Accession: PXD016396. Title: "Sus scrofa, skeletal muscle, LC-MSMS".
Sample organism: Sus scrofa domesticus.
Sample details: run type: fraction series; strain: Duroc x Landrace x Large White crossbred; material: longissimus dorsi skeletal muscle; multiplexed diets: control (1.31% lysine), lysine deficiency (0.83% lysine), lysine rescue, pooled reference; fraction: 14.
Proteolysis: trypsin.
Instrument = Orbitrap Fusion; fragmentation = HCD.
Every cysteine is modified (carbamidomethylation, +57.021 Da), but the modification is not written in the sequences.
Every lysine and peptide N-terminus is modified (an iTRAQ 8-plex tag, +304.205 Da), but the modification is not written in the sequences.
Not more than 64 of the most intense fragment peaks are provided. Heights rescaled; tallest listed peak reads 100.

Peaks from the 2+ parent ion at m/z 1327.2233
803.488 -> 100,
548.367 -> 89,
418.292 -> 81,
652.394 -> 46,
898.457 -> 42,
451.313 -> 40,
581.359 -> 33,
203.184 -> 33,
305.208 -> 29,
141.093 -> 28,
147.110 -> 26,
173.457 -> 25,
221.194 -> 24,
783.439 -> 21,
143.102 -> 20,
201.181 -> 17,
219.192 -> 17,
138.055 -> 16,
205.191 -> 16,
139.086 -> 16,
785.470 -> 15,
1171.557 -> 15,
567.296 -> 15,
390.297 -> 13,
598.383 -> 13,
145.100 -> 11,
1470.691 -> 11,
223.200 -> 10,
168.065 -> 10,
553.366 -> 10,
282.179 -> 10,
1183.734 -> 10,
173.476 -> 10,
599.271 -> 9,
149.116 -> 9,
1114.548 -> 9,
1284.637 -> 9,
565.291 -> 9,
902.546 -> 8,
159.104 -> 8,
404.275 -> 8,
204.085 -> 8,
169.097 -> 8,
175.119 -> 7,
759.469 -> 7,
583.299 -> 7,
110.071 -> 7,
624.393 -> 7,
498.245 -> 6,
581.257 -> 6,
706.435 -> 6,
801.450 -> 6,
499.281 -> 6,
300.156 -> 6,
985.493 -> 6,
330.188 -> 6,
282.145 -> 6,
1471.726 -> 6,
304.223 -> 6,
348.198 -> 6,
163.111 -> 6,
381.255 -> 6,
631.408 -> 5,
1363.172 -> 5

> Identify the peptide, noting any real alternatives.
IYAMN[+0.9840]SEGIGEPALVPGTPK, 0.99

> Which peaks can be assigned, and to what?
- PA internal, 169.10
- EGI-H2O internal, 282.15
- PAL internal, 282.18
- EGI internal, 300.16
- a1+, 390.30
- b1+, 418.29
- y1+, 451.31
- y2+, 548.37
- a2+, 553.37
- b2+, 581.36
- a3+, 624.39
- y3-H2O+, 631.41
- b3+, 652.39
- y4+, 706.44
- b4+, 783.44
- y5-H2O+, 785.47
- y5+, 803.49
- b5+, 898.46
- y6+, 902.55
- b6+, 985.49
- b7+, 1114.55
- b8+, 1171.56
- y9+, 1183.73
- b9+, 1284.64
- b11+, 1470.69

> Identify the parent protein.
Titin (A0A480SN35), residues 16606 to 16625; number of other genes with the same peptide: 19.

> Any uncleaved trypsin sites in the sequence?
No missed cleavages.